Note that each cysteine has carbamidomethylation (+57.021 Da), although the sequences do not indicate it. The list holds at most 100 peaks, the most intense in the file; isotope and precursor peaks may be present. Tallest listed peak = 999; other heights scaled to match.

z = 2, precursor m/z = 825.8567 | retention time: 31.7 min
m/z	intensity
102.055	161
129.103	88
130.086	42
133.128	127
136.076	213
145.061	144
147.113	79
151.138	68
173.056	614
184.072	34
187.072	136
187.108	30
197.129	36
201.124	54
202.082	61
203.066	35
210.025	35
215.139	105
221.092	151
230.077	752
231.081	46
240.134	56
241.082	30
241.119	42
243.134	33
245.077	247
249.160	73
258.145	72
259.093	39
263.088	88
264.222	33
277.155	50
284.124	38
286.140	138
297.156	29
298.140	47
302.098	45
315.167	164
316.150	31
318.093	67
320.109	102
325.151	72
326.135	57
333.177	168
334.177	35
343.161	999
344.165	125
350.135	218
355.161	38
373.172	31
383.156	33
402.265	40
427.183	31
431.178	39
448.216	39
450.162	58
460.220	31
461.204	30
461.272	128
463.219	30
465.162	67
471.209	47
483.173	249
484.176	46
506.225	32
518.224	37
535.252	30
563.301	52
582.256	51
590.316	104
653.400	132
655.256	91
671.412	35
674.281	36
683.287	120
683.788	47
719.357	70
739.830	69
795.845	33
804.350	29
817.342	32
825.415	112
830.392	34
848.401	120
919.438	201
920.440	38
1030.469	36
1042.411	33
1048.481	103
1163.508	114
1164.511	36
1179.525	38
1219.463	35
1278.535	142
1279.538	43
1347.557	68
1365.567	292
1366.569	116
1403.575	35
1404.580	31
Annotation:
- y1, 147.11
- y3, 333.18
- y4, 461.27
- y5, 590.32
- y6, 719.36
- y7, 848.40
- y8, 919.44
- y8++, 460.22
- y9, 1048.48
- y10, 1163.51
- y10++, 582.26
- y11, 1278.54
- y12, 1365.57
- y12++, 683.29
- y13++, 739.83
- b1, 173.06
- b2, 286.14
- b3, 373.17
- y1-H2O, 129.10
- y1-NH3, 130.09
- y3-H2O, 315.17
- y3-NH3, 316.15
- y7-H2O, 830.39
- y9-H2O, 1030.47
- y12-H2O, 1347.56
- y12-H2O++, 674.28
- b3-H2O, 355.16
- a1, 145.06
- a2, 258.15
- prec-NH3++, 817.34
- SDD internal, 318.09
- ISDD internal, 431.18
- imm E, 102.06
- y3 13C, 334.18
- y12++ 13C, 683.79
- y8 13C, 920.44
- y10 13C, 1164.51
- y11 13C, 1279.54
- y12 13C, 1366.57
Plausible peptides:
- (+43.01)-EISDDEAEEEKGEK (confidence 99%)
Molecular formula: C65H103N17O33; Calculated monoisotopic mass: 1649.6904 Da; Mass error: +5.1 ppm; Matched intensity: 41%; Bond coverage: 12 of 13; Observed mass: 1649.699 Da; Order taken from the database: G12-E13

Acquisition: Organism: Homo sapiens. The sample: material: T lymphocyte nuclei; extract: TiO2 phosphopeptide enrichment; silac mix: resting vs IL-2 stimulated 5 min. Digestion of the proteins employed trypsin. Acquired with HCD fragmentation.